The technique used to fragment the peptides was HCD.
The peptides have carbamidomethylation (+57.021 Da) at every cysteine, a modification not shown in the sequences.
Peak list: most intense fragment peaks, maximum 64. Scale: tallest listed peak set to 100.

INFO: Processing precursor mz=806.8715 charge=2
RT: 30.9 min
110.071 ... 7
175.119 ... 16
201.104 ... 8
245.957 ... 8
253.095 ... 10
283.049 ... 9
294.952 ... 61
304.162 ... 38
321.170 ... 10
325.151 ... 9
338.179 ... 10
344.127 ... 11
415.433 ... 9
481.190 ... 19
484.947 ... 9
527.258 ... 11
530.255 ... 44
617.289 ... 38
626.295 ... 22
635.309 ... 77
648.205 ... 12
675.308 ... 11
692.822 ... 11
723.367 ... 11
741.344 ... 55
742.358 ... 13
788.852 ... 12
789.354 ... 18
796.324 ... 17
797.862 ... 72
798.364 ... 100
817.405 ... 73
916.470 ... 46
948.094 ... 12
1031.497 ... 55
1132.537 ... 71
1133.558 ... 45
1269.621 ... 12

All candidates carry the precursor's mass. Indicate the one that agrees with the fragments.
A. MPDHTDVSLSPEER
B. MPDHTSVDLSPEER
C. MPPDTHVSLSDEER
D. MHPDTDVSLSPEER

A = MPDHTDVSLSPEER.

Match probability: 0.99
Labelled peaks: 798.364 (parent-NH3²⁺) | 635.309 (y11²⁺) | 817.405 (y7) | 797.862 (parent-H2O²⁺) | 1132.537 (y10) | 1031.497 (y9) | 741.344 (y13²⁺) | 916.470 (y8) | 530.255 (y4) | 617.289 (y5) | 304.162 (y2) | 626.295 (y11-H2O²⁺) | 481.190 (b4) | 796.324 (b7) | 175.119 (y1) | 1269.621 (y11) | 344.127 (b3) | 692.822 (y12²⁺) | 253.095 (internal-DH) | 201.104 (a2) | 110.071 (imm H)